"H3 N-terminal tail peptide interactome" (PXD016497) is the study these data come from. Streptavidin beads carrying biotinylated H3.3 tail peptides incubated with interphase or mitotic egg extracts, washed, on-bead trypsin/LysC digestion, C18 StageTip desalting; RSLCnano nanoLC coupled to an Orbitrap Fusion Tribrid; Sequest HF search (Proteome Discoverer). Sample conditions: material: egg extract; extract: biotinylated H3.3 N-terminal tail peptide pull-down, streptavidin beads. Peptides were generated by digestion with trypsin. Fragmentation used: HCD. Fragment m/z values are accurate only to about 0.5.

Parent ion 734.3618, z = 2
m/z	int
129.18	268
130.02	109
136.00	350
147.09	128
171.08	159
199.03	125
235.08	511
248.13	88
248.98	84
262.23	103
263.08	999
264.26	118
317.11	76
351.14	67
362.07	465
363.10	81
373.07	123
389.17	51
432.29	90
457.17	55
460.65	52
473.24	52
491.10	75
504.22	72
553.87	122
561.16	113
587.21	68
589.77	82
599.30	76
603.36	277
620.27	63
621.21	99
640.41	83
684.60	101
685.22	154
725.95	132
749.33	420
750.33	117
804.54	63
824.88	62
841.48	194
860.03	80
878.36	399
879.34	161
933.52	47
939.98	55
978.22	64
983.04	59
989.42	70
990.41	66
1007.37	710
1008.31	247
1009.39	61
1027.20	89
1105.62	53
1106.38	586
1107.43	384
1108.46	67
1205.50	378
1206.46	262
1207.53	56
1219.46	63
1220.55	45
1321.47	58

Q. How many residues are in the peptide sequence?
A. It contains 12 residues.

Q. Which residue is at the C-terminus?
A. K (lysine).

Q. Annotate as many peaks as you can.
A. y1 +K at 147.09; y3 +RE at 432.29; y4 +E at 561.16; y6 +GM at 749.33; y7 +E at 878.36; y8 +E at 1007.37; y8++ at 504.22; y9 +V at 1106.38; y9++ at 553.87; y10 +V at 1205.50; y10++ at 603.36; y11++ +Y at 685.22; b2 +VY at 263.08; b3 +V at 362.07; b11 at 1321.47; y8-H2O at 989.42; a2 at 235.08; imm. Y at 136.00; b3 isotope at 363.10; y6 isotope at 750.33; y7 isotope at 879.34; y8 isotope at 1008.31; y9 isotope at 1107.43; y10 isotope at 1206.46

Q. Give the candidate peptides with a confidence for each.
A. VYVVEEGMEREK
How sure: 0.99
Could also be: nothing close

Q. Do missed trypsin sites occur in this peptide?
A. 1 altogether: after R10.

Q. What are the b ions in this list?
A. b2, b3 and b11.

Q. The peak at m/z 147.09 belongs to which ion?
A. mz=147.09; ion=y1; description=the last residue (K), charge 1+